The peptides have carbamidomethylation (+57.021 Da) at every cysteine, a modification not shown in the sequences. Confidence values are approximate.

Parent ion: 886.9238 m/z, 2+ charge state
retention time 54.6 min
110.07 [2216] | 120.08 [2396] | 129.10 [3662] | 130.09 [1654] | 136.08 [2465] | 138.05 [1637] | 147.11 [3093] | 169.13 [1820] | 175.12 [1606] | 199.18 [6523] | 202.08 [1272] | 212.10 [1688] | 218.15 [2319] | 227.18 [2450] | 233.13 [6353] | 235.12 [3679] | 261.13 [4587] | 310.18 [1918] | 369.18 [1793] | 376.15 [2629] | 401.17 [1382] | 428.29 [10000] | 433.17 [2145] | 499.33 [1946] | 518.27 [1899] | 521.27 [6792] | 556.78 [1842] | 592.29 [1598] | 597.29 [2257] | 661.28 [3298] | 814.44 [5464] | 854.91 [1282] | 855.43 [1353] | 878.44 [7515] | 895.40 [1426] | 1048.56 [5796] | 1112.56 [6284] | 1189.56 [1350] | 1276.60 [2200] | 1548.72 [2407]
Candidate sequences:
* M[Oxidation]LDGLDPHPM[Oxidation]LPNYK: 0.99
PTMs: oxidation on M1 and oxidation on M10
Chemical formula: C78H121N19O24S2
Calculated monoisotopic mass: 1771.8273 Da
Precursor error: +3.2 ppm
Matched intensity: 66%
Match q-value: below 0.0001
Measured neutral mass: 1771.833 Da
Peak labels: {"147.11": "y_1 +K", "310.18": "y_2 +Y", "521.27": "y_4 +PN", "878.44": "y_7 +PM[Oxidation]L", "1112.56": "y_9 +PH", "556.78": "y_9++", "261.13": "b_2 +M[Oxidation]L", "376.15": "b_3 +D", "433.17": "b_4 +G", "661.28": "b_6 +LD", "895.40": "b_8 +PH", "129.10": "y_1-H2O", "130.09": "y_1-NH3", "814.44": "y_7-CH4SO", "1048.56": "y_9-CH4SO", "369.18": "b_4-CH4SO", "597.29": "b_6-CH4SO", "233.13": "a_2", "212.10": "internal PN", "235.12": "internal PH", "401.17": "internal DGLD", "592.29": "internal PHPM[Oxidation]L", "110.07": "imm H", "136.08": "imm Y"}

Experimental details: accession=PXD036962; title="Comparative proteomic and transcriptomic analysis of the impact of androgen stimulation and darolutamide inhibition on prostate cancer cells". Material from Homo sapiens was analysed. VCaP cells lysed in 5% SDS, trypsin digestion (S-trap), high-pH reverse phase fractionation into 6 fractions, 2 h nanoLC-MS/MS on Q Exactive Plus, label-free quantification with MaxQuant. Sample details: strain: VCaP; material: prostate cancer cell line. Proteins were proteolysed with trypsin. The instrument in this experiment was Q Exactive Plus; ions were fragmented by HCD.